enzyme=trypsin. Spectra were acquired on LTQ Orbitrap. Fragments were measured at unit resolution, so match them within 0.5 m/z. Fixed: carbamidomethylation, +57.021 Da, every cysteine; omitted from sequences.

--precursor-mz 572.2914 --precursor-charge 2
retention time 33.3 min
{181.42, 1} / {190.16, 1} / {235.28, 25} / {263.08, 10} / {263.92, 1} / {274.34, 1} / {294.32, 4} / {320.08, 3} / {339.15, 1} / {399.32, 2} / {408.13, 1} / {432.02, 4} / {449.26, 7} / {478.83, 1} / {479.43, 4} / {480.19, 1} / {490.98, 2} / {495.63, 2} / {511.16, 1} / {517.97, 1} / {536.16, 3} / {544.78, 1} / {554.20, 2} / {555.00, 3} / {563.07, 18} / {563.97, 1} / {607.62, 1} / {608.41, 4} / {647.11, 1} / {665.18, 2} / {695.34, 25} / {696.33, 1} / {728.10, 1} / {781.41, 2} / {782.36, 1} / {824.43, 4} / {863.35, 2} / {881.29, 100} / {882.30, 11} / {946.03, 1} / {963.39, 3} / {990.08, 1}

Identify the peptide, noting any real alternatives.
1) YVGESEANIR(+6.02): secure, 99%

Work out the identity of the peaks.
235.28: a(2)+
263.08: b(2)+
294.32: y(2)+
320.08: b(3)+
449.26: b(4)+
479.43: y(4)+
536.16: b(5)+
563.07: p-H2O++
608.41: y(5)+
665.18: b(6)+
695.34: y(6)+
696.33: y(6)+ isotope
824.43: y(7)+
863.35: y(8)-H2O+
881.29: y(8)+
882.30: y(8)+ isotope

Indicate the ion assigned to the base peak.
At m/z 881.29: y(8)+, corresponding to the last 8 residues (GESEANIR), charge 1+.